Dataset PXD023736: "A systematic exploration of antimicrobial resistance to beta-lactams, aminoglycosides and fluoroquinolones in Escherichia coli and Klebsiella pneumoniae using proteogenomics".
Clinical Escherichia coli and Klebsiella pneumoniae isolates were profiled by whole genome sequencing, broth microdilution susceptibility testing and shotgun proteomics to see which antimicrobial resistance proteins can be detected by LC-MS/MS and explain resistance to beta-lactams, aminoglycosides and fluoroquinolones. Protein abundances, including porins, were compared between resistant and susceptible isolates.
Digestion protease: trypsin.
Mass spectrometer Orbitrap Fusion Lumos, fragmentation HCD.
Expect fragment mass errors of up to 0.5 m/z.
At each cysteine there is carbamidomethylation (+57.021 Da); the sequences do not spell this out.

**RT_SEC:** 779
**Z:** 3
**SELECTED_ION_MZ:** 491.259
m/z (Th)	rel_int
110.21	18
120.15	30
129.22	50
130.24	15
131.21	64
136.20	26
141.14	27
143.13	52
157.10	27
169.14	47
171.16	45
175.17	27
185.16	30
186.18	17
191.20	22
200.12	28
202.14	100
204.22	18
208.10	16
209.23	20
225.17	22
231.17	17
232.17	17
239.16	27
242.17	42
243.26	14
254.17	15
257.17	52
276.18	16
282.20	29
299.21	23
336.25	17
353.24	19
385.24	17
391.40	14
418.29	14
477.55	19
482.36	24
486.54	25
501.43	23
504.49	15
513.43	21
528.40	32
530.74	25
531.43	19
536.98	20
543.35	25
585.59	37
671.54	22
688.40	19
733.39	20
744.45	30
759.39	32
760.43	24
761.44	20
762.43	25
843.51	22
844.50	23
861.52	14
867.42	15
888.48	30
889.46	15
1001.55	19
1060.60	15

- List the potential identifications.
  LQGIAQQNSFKHT (0.99)

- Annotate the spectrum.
  y2 at 257.17, y2++ at 129.22, y3 at 385.24, y6 at 733.39, y7 at 861.52, y9 at 1060.60, y9++ at 530.74, b2 at 242.17, b3 at 299.21, b2-NH3 at 225.17, b8-H2O++ at 418.29, imm(H) at 110.21

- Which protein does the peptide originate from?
  Glutamate decarboxylase alpha (gadA, P58228), residues 454 to 466; the same sequence is also encoded elsewhere (other genes: 1).

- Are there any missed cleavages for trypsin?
  The chain stayed uncut after K11, which makes 1.